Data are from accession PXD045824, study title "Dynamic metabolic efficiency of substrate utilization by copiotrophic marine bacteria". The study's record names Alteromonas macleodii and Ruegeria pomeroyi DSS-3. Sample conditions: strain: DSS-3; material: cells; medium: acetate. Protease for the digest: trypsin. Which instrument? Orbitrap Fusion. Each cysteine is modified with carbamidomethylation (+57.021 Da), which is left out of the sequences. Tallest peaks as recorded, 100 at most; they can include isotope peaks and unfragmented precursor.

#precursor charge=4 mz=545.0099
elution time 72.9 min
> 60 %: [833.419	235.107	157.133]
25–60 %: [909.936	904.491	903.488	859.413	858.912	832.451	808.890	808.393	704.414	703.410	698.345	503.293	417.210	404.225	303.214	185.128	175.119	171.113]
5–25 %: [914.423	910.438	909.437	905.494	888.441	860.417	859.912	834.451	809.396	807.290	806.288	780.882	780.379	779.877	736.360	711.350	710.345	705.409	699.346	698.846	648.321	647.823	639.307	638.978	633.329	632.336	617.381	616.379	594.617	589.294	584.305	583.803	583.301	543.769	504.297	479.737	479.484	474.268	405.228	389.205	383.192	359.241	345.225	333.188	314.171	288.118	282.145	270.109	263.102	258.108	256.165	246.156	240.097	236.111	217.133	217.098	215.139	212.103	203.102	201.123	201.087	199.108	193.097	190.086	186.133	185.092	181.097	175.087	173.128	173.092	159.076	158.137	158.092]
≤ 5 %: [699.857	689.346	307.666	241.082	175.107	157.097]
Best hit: DFPTTGYTEVRYDEAEKR
Assignment confidence: 99%
Modifications: none | Molecular formula: C95H141N25O34 | Precursor error: +1.5 ppm | Matched intensity: 43% | Protein match: NADH-quinone oxidoreductase subunit C (nuoC, Q5LPR5) | Location: 147-164 | Taxon: Ruegeria pomeroyi | Order not shown by the fragments: D1-F2, V10-D13, A15-E16
Explained peaks:
158.092	y(1)-NH3
175.119	y(1)
235.107	a(2)
236.111	a(2) M+1
263.102	b(2)
303.214	y(2)
307.666	y(5)-H2O(2+)
389.205	y(9)(3+)
479.484	y(16)(4+)
479.737	y(16)(4+) M+1
503.293	y(4)
504.297	y(4) M+1
583.301	y(9)(2+)
583.803	y(9)(2+) M+1
584.305	y(9)(2+) M+2
632.336	y(5)
638.978	y(16)(3+)
639.307	y(16)(3+) M+1
647.823	y(10)(2+)
648.321	y(10)(2+) M+1
689.346	y(11)-H2O(2+)
698.345	y(11)(2+)
698.846	y(11)(2+) M+1
699.346	y(11)(2+) M+2
779.877	y(12)(2+)
780.379	y(12)(2+) M+1
780.882	y(12)(2+) M+2
808.393	y(13)(2+)
808.890	y(13)(2+) M+1
809.396	y(13)(2+) M+2
858.912	y(14)(2+)
859.413	y(14)(2+) M+1
859.912	y(14)(2+) M+2
860.417	y(14)(2+) M+3
909.437	y(15)(2+)
909.936	y(15)(2+) M+1
910.438	y(15)(2+) M+2
Probable co-eluting peptide: ALAESLVASAR (2+, m/z 544.31): b(2) 185.128, y(2) 246.156, b(3) 256.165, y(3) 333.188, y(4) 404.225, y(6) 616.379, y(7) 703.410, y(8) 832.451, y(9) 903.488